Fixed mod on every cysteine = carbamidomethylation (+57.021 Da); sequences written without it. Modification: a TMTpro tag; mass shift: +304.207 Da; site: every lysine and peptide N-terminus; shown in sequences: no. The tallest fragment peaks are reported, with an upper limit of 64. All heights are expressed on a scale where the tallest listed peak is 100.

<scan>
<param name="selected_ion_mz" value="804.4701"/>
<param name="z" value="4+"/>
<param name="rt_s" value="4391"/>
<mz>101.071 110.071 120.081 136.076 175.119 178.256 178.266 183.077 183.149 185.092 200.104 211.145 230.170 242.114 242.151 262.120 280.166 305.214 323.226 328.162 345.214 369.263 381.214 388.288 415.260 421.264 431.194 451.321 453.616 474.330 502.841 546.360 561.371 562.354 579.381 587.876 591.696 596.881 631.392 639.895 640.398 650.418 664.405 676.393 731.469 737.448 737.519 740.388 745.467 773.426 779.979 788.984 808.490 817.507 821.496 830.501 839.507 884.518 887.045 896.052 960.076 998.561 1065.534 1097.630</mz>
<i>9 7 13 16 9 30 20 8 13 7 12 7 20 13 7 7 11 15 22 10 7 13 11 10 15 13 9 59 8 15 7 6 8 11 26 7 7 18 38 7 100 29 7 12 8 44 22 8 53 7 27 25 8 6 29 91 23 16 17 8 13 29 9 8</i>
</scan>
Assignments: y(1) (451.321) | y(2) (579.381) | y(3) (650.418) | y(4) (737.448) | y(5) (884.518) | y(6) (998.561) | y(7) (1097.630) | b(1) (737.519) | b(1)++ (369.263) | b(3)++ (474.330) | b(4)++ (502.841) | b(5)++ (546.360) | b(6)++ (596.881) | b(7)++ (640.398) | b(9)++ (745.467) | b(10)++ (788.984) | b(11)++ (839.507) | b(12)++ (896.052) | b(13)++ (960.076) | y(2)-H2O (561.371) | y(2)-NH3 (562.354) | b(6)-H2O++ (587.876) | b(7)-H2O++ (631.392) | b(10)-H2O++ (779.979) | b(11)-H2O++ (830.501) | b(12)-H2O++ (887.045) | int(PI-CO) (183.149) | int(SP) (185.092) | int(QA) (200.104) | int(PI) (211.145) | int(IQ) (242.151) | int(NF) (262.120) | int(QAQ) (328.162) | Imm-Q (101.071) | Imm-F (120.081) | intact tag (305.214)
Interpretation: KPIGSTSPISTIQAQVNFSAQK, confident, 99%
PTMs: only the fixed ones
Formula: C125[13C]21H243N31[15N]6O42
Calculated monoisotopic mass: 3213.8543 Da
Mass error: -0.9 ppm
Explained intensity: 71%
Backbone bonds with an ion: 18 of 21
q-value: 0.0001
Protein's organism: Mus musculus
Measured neutral mass: 3213.851 Da

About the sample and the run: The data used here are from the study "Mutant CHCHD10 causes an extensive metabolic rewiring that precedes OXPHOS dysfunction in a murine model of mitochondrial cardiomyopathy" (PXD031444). The sample under study is from Mus musculus. Experimental condition: material: heart. Protease used: trypsin. How were the spectra acquired? On Orbitrap Fusion Lumos, using HCD.